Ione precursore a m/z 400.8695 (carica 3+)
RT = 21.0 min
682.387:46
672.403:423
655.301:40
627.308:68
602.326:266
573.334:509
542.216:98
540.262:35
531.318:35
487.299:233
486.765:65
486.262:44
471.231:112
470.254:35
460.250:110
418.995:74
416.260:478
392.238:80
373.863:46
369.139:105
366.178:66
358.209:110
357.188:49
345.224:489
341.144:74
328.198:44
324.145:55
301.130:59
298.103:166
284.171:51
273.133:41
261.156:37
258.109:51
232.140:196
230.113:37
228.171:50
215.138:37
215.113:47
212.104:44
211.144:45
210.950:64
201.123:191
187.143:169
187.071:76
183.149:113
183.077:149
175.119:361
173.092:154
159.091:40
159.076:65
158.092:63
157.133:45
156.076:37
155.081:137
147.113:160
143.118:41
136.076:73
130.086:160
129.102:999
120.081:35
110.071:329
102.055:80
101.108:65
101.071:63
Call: RAENM(+15.99)LWHK 90%
Mods: oxidation on M5; Molecular formula: C52H81N17O14S; Explained intensity: 26%; Bond coverage: 5 of 8; Observed mass: 1199.587 Da
Labelled peaks:
- 147.113: y1
- 284.171: y2
- 470.254: y3
- 357.188: b3
- 471.231: b4
- 366.178: b6++
- 129.102: y1-H2O
- 130.086: y1-NH3
- 101.108: immonium K
- 102.055: immonium E
- 110.071: immonium H
- 159.091: immonium W

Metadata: Digestion protease: trypsin. Measured on Q Exactive HF.